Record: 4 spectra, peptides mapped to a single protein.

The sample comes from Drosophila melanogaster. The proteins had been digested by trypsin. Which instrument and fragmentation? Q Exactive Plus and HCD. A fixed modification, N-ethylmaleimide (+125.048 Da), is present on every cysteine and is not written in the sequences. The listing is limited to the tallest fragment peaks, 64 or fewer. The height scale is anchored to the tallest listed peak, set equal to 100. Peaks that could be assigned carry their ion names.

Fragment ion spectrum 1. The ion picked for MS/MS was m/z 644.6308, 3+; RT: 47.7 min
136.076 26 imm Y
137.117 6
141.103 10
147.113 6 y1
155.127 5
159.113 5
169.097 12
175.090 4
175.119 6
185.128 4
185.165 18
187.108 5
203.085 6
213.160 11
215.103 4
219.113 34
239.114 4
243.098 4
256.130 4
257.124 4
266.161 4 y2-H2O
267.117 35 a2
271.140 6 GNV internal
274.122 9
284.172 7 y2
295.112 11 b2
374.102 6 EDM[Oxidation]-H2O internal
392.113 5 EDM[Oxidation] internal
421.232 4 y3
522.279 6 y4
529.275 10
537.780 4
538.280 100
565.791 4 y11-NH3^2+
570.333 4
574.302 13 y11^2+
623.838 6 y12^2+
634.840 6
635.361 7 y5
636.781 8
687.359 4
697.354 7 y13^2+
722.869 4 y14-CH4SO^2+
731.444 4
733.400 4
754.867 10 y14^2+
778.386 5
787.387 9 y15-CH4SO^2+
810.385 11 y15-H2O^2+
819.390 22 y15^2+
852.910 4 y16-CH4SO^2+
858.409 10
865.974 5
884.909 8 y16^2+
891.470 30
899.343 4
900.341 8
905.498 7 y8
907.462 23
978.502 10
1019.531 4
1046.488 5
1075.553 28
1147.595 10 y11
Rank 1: YMEDM[Oxidation]VGGQGNVLTHHK
Confidence: 99%

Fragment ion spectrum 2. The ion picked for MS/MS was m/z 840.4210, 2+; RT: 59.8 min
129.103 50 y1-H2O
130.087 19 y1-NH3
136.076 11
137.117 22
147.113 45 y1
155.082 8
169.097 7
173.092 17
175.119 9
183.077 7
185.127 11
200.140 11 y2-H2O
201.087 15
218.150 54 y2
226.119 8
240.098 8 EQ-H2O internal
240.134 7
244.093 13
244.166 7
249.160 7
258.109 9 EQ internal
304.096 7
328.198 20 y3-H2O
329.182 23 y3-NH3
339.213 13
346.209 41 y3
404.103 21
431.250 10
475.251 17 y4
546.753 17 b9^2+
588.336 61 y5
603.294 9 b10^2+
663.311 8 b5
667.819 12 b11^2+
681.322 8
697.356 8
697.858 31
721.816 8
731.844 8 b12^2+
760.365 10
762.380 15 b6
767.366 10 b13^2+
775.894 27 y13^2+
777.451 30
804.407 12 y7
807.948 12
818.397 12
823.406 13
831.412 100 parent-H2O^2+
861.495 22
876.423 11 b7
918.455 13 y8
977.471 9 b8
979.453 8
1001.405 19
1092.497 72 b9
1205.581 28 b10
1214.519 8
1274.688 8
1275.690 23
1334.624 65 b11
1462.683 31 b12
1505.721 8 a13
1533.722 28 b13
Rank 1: ETFREVNTDLEQAK
Confidence: 99%

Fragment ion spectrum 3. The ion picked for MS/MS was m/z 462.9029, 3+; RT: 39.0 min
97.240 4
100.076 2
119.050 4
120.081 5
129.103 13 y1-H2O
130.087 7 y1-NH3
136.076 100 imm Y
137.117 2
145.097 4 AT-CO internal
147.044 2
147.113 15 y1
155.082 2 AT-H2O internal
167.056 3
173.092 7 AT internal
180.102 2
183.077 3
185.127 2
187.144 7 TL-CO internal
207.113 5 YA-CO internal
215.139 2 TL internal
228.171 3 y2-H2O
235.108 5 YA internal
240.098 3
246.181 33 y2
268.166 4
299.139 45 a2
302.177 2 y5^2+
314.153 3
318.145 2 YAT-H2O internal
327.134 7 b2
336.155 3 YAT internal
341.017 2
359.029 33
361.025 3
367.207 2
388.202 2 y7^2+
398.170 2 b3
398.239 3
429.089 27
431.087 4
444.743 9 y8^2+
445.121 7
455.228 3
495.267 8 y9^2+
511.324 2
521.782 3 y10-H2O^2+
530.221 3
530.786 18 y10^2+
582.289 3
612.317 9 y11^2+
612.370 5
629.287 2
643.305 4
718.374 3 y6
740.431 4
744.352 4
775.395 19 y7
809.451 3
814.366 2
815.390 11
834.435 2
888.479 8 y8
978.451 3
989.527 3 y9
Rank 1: YYATLGDNKDVK
Confidence: 99%

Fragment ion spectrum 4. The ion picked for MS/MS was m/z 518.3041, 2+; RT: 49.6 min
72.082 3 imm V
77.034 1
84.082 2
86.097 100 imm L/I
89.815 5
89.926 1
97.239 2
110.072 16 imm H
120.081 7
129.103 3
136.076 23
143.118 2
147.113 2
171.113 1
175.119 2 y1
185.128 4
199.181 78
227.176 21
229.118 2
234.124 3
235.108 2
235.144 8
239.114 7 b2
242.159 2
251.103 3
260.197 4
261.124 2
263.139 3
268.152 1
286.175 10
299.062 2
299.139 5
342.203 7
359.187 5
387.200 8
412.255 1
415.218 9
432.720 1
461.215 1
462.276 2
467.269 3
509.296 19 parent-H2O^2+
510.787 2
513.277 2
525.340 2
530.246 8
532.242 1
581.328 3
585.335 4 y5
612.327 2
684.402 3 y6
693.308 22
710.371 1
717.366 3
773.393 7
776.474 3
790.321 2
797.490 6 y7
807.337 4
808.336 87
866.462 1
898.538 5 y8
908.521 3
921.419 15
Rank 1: HTIVPALER
Confidence: 95%

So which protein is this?
Proline dehydrogenase 1, mitochondrial (slgA, Q04499).

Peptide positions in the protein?
HTIVPALER (187-195), YMEDMVGGQGNVLTHHK (331-347), YYATLGDNKDVK (355-366), ETFREVNTDLEQAK (486-499).

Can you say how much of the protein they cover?
Covered residues: 52/681 (8%).